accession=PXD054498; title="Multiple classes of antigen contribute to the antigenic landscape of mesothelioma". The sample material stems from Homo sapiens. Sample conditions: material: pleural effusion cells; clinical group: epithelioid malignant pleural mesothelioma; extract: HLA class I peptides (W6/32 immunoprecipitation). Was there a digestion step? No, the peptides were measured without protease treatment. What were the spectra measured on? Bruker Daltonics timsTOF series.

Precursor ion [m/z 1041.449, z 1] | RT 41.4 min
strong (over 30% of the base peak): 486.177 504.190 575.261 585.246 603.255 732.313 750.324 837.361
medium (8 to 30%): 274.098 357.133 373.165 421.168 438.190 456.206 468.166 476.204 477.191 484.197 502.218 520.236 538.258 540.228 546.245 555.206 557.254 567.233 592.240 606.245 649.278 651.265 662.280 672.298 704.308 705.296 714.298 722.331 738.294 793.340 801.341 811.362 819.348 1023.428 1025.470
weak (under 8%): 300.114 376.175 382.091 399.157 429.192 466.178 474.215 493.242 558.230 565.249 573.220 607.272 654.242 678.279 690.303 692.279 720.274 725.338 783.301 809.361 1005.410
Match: TESGEVFSW [0.99]
Calculated monoisotopic mass: 1040.4451 Da; Bonds covered: 5 of 8; Source protein: Probable E3 ubiquitin-protein ligase HERC1 (HERC1, Q15751); Protein positions: 4098-4106; Taxon: Homo sapiens; Residues the ladder does not order: T1-E2, S3-E5
Identified fragments: int. ESG (274.098), b4-H2O (357.133), int. SGEV (373.165), b5-H2O (486.177), b5 (504.190), y4-H2O (520.236), y4 (538.258), a6 (575.261), b6-H2O (585.246), b6 (603.255), y5-H2O (649.278), a7 (722.331), b7-H2O (732.313), b7 (750.324), y7-H2O (793.340), a8 (809.361), y7 (811.362), b8-H2O (819.348), b8 (837.361), p-H2O (1023.428)